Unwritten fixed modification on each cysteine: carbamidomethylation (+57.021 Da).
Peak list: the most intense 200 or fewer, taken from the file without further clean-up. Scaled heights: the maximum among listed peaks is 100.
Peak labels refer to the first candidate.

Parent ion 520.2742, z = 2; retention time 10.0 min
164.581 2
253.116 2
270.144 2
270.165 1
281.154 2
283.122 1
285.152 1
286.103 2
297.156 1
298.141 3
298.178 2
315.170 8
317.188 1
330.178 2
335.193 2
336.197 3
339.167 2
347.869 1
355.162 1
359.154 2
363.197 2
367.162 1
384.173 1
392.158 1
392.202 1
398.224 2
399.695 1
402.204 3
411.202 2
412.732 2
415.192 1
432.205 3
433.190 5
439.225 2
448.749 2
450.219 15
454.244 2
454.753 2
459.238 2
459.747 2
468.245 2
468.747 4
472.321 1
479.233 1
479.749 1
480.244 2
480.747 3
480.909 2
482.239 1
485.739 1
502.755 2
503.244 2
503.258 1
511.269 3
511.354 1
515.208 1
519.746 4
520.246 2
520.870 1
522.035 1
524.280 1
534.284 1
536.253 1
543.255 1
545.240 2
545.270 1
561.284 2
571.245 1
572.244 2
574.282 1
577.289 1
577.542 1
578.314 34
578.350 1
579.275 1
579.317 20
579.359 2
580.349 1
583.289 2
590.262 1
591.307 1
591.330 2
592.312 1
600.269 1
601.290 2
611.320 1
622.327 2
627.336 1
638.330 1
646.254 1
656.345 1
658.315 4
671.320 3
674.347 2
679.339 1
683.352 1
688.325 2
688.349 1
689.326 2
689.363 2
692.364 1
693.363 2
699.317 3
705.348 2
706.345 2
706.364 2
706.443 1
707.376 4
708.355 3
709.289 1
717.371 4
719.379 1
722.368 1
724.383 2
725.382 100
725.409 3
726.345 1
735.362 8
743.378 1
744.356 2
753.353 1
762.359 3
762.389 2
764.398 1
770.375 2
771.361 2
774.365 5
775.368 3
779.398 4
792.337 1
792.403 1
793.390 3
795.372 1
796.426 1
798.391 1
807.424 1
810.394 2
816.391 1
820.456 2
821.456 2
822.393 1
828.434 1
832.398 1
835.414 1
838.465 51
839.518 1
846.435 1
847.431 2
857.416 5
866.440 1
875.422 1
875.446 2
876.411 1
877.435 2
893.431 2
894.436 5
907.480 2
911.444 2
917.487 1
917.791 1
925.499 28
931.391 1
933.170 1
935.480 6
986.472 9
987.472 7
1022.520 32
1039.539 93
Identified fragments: 335.193 y_3 +STK, 450.219 y_4 +D, 578.314 y_5 +K, 725.382 y_6 +F, 363.197 y_6++, 838.465 y_7 +L, 925.499 y_8 +S, 315.170 b_3 +NSL, 705.348 b_6 +FKD, 893.431 b_8 +ST, 317.188 y_3-H2O, 432.205 y_4-H2O, 433.190 y_4-NH3, 561.284 y_5-NH3, 707.376 y_6-H2O, 708.355 y_6-NH3, 820.456 y_7-H2O, 907.480 y_8-H2O, 454.244 y_8-H2O++, 297.156 b_3-H2O, 298.141 b_3-NH3, 688.325 b_6-NH3, 774.365 b_7-H2O, 875.422 b_8-H2O, 876.411 b_8-NH3, 511.269 prec-H2O++, 1039.539 prec, 579.317 y_5 M+1, 706.345 b_6 M+1, 775.368 b_7-H2O M+1
First choice: NSLFKDSTK
P(correct): 99%
Also possible: none
Chemical formula: C45H74N12O16 | Monoisotopic mass: 1038.5346 Da | Cleavages seen: 7 of 8 | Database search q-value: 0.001 | Observed mass: 1038.534 Da

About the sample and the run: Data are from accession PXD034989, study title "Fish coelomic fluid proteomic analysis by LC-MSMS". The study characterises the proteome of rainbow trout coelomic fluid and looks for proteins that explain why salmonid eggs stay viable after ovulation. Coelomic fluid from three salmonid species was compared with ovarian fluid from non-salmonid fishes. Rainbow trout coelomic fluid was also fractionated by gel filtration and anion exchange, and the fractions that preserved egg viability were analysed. Sample details: organism: Oncorhynchus mykiss. For digestion, trypsin was used. Data acquired on timsTOF Pro.